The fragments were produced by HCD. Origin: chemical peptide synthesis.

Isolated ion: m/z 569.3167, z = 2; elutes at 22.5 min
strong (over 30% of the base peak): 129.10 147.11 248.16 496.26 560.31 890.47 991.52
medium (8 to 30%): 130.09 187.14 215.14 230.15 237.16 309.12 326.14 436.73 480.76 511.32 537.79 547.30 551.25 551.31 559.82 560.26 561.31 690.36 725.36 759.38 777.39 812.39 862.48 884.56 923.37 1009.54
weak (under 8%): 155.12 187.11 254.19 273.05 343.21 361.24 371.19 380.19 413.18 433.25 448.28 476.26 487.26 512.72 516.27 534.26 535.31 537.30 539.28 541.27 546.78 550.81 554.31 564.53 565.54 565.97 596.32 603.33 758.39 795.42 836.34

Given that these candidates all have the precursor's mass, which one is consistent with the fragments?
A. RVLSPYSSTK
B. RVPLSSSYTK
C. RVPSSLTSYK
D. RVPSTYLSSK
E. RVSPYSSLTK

Candidate E. Matching the b and y ions to the spectrum gives 5 for A, 5 for B, 3 for C, 3 for D and 13 for E.

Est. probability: 0.99
Labelled peaks:
129.10	y1-H2O
130.09	y1-NH3
147.11	y1
187.11	internal VS
187.14	internal LT-CO
215.14	internal LT
230.15	y2-H2O
248.16	y2
343.21	b3
361.24	y3
380.19	b7-H2O++
436.73	b8-H2O++
448.28	y4
487.26	b9-H2O++
496.26	b9++
535.31	y5
560.31	precursor-H2O++
603.33	b5
690.36	b6
759.38	b7-H2O
777.39	b7
795.42	y7
862.48	a8
890.47	b8
991.52	b9